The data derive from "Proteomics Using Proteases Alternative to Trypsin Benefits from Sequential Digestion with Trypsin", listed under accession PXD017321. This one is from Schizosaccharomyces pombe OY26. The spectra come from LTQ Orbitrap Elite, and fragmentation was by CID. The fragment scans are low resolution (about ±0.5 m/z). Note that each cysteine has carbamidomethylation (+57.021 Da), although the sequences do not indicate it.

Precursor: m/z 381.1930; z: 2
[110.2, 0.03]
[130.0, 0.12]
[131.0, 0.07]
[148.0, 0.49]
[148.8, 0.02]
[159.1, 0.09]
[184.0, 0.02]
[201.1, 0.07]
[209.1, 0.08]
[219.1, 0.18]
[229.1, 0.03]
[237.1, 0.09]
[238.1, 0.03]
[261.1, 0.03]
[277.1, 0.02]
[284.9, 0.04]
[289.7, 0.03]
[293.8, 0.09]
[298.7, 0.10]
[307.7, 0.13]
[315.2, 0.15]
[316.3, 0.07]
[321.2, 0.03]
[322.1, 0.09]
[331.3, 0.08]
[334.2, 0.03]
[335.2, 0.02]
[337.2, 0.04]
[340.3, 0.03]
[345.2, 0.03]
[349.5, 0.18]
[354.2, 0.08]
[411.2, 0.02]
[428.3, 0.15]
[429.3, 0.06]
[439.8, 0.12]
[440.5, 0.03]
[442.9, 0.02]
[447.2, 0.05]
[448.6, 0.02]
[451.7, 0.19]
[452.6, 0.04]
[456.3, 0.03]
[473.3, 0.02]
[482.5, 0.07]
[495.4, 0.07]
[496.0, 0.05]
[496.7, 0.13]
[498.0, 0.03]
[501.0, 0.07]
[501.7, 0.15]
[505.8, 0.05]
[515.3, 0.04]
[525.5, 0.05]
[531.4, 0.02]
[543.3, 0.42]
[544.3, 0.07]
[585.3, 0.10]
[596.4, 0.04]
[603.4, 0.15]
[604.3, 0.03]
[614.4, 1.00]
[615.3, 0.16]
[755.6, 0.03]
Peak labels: [(614.4, "b6"), (148.0, "y1"), (543.3, "b5"), (219.1, "y2"), (615.3, "b6 isotope"), (315.2, "b3"), (603.4, "y5"), (428.3, "b4"), (307.7, "b6 2+"), (585.3, "y5-H2O"), (159.1, "b2"), (544.3, "b5 isotope"), (447.2, "y4"), (515.3, "a5"), (596.4, "b6-H2O"), (334.2, "y3"), (604.3, "y5 isotope"), (411.2, "b4-NH3")]
Match: SARLDAE (confidence 99%)
Modifications: none; Calculated monoisotopic mass: 760.3715 Da; Share of listed intensity explained: 54%; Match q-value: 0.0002